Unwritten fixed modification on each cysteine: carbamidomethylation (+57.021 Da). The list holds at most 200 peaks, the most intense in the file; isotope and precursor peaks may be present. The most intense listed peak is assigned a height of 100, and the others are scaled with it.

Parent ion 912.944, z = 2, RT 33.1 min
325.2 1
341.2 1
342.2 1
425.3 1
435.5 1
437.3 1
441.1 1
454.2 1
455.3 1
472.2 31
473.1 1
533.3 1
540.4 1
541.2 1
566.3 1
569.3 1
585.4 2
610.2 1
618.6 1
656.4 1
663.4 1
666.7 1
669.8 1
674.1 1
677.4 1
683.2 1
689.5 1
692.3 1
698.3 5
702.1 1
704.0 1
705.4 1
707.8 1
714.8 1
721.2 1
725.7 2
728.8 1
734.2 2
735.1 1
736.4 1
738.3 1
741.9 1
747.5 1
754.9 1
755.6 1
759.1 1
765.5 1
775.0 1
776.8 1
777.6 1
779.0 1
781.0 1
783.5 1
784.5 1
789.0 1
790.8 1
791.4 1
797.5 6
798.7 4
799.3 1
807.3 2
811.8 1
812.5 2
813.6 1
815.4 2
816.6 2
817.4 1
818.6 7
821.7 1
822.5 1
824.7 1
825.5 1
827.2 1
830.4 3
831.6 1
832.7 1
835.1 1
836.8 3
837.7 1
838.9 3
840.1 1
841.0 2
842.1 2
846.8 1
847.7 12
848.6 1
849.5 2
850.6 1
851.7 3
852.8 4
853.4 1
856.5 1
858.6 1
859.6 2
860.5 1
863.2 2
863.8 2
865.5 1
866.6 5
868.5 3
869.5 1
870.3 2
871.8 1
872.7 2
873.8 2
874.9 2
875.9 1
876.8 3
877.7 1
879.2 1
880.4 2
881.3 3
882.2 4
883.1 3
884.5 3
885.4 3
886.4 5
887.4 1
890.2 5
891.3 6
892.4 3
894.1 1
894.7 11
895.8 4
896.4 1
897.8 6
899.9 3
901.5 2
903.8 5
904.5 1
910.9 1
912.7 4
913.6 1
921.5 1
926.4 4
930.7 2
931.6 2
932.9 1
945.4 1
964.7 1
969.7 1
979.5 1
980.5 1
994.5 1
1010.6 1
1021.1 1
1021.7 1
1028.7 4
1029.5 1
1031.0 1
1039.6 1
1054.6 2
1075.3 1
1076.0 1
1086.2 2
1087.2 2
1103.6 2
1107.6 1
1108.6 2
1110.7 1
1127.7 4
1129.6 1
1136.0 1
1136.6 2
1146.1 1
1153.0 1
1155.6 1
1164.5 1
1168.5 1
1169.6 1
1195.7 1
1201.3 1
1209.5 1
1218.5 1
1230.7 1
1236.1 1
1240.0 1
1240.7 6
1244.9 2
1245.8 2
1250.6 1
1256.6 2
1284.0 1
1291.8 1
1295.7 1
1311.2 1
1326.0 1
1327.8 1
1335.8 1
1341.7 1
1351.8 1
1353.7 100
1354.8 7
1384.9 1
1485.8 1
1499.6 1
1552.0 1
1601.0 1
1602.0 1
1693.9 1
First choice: SHCIAEVEKDAIPENL (confident, 99%)
Elemental formula: C77H125N21O28S; Calculated mass: 1823.8724 Da; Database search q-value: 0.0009; Organism: Bos taurus; Neutral mass: 1823.873 Da; Termini: one end was not made by the enzyme; Order not fixed by the main ion series: S1-E6, D10-A11, P13-N15
Peak annotations:
m/z 472.2: y4
m/z 585.4: y5
m/z 1028.7: y9
m/z 1127.7: y10
m/z 698.3: b6
m/z 797.5: b7
m/z 926.4: b8
m/z 1054.6: b9
m/z 1240.7: b11
m/z 1353.7: b12
m/z 847.7: b15^2
m/z 473.1: y4+i
m/z 1354.8: b12+i

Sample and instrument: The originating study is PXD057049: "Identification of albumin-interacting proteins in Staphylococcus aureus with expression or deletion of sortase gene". In terms of species, the sample is from Staphylococcus aureus. The sample: genotype: srtA deletion; treatment: albumin bait; extract: albumin pull-down. Digestion was done with trypsin. Spectra from LTQ Orbitrap Elite, fragmentation method CID. Fragments were measured at unit resolution, so match them within 0.5 m/z.